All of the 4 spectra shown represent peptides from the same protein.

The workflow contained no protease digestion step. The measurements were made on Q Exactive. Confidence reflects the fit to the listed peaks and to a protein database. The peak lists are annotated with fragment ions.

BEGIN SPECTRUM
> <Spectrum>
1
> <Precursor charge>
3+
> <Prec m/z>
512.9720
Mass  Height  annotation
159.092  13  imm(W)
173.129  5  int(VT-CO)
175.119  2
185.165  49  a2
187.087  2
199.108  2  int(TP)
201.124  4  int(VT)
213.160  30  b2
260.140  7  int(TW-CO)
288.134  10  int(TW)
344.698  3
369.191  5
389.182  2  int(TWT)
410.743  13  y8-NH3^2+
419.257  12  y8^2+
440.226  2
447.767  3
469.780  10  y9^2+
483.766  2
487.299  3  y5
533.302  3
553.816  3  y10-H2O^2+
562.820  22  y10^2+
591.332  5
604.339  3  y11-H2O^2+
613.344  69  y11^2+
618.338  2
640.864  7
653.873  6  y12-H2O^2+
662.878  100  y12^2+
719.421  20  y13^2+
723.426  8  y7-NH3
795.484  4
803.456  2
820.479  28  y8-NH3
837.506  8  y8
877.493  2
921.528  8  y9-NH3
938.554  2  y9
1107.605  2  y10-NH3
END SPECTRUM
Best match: VLVTWTPPRARIAG
Certainty: 99%

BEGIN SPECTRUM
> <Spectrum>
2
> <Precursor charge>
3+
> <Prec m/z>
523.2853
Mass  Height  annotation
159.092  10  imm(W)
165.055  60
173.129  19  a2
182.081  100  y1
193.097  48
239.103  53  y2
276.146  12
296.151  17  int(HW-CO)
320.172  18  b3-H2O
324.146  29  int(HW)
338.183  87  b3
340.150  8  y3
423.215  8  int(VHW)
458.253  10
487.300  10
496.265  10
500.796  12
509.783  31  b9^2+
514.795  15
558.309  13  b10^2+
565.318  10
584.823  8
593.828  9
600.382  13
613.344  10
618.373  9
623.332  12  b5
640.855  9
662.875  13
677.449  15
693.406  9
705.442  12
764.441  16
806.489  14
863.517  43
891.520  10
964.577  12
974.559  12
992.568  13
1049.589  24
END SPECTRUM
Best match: TVHWVAPRAPITGY
Certainty: 99%

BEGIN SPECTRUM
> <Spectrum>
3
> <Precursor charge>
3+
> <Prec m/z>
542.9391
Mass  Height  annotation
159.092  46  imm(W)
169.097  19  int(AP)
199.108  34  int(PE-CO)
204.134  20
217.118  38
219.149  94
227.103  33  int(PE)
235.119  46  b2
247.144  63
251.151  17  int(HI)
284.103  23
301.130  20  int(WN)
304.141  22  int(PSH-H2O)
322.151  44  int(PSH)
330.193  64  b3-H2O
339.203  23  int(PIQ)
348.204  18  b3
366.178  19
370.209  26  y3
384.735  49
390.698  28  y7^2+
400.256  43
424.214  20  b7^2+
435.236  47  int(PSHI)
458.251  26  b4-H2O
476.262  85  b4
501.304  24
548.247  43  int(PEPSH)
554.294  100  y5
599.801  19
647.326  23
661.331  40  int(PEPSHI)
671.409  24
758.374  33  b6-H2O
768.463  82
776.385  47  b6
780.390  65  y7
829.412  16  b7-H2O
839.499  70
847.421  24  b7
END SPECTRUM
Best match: HPIQWNAPEPSHIT
Certainty: 99%

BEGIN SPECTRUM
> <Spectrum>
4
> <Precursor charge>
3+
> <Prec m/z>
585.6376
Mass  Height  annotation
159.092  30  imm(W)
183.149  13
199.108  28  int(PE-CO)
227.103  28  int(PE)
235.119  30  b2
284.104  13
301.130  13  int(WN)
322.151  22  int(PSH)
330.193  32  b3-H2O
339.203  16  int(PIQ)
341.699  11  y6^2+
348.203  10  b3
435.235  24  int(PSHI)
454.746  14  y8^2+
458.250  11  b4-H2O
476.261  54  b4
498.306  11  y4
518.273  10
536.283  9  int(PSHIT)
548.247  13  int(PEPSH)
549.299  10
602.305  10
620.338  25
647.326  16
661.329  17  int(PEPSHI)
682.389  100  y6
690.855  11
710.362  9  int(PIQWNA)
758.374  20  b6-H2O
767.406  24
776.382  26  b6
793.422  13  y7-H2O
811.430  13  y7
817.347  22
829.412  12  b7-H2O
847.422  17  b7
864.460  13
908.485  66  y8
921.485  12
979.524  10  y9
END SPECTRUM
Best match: HPIQWNAPEPSHITK
Certainty: 99%

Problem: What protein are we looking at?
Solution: Fibronectin (Fn1, P11276, Mus musculus).